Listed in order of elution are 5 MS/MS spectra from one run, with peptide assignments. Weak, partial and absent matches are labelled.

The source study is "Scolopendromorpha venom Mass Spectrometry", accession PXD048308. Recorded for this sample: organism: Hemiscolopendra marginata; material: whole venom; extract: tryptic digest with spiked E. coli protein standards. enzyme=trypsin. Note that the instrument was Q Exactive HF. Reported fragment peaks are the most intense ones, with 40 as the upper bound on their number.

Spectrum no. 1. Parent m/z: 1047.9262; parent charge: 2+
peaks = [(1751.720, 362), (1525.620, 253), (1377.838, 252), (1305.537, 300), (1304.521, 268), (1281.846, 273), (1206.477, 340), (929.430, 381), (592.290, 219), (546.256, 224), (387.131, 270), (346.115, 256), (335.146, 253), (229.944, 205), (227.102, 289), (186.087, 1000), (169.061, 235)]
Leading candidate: GQC[+57.0215]PEGYVC[+57.0215]DEAHEKC[+57.0215]R
Chance of being right: 90%
Explained peaks: b2 = 186.09 | y7 = 929.43 | internal PE = 227.10 | internal C[+57.0215]PE = 387.13 | b3 = 346.12 | y2 = 335.15 | b2-17 = 169.06 | internal PEGYV = 546.26 | y4 = 592.29

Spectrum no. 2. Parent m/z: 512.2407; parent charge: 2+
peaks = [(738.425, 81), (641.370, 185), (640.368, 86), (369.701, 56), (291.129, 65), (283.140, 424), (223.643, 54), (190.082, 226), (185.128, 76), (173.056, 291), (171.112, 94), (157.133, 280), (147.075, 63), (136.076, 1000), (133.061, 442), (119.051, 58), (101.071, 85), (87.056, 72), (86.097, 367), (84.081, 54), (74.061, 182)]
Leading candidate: no confident match

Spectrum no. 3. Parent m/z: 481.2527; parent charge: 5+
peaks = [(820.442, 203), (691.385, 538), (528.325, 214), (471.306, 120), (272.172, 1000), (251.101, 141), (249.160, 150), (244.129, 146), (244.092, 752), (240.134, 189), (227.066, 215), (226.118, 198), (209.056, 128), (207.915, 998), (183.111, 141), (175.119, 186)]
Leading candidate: DQVDKEKFTSYLKEYGAKPR
Chance of being right: 90%
Explained peaks: y2 = 272.17 | b2 = 244.09 | y6 = 691.39 | b2-17 = 227.07 | y5 = 528.33 | y7 = 820.44 | y1 = 175.12 | internal DK = 244.13 | internal SY = 251.10 | y4 = 471.31

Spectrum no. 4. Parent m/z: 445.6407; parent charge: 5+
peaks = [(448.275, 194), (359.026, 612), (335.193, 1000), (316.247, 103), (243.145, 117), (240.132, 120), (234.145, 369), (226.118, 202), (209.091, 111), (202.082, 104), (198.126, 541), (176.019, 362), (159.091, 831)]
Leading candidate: NKQTSNAIKEKFSNWLTSK
Chance of being right: 60%
Explained peaks: y3 = 335.19 | immonium W = 159.09 | y2 = 234.15 | b2-17 = 226.12 | y4 = 448.28 | b2 = 243.15 | internal SN = 202.08

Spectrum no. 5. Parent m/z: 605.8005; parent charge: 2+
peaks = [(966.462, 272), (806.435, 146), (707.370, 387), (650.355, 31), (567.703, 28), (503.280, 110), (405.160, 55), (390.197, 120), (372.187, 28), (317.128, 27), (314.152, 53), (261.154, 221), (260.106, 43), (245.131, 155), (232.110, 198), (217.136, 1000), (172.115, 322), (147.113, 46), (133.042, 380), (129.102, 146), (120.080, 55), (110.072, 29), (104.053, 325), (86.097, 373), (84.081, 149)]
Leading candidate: unknown